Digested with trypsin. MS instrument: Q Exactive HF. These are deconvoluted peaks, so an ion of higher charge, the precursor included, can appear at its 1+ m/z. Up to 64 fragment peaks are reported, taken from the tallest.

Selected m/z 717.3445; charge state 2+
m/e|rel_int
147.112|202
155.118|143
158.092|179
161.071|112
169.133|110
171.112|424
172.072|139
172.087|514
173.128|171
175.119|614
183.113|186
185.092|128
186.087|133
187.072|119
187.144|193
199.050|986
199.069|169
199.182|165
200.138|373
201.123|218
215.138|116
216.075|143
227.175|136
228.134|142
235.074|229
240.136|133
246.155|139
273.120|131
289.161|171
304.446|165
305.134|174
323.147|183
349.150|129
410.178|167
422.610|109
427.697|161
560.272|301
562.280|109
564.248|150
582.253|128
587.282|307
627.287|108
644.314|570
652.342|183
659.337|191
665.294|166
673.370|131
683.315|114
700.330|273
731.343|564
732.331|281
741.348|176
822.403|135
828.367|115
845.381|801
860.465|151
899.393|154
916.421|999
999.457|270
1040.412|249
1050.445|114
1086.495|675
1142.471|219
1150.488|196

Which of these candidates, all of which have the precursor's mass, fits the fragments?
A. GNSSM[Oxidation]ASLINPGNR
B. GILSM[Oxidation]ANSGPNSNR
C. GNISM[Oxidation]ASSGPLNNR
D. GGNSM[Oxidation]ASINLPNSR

Option B.

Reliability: confident
Fragment matches: 916.421: y9 | 845.381: y8 | 1086.495: y11-CH4SO | 175.119: y1 | 644.314: y6 | 731.343: y7 | 171.112: b2 | 587.282: y5 | 999.457: y10-CH4SO | 1150.488: y11 | 158.092: y1-NH3 | 289.161: y2 | 899.393: y9-NH3 | 273.120: internal ANS | 828.367: y8-NH3 | 627.287: y6-NH3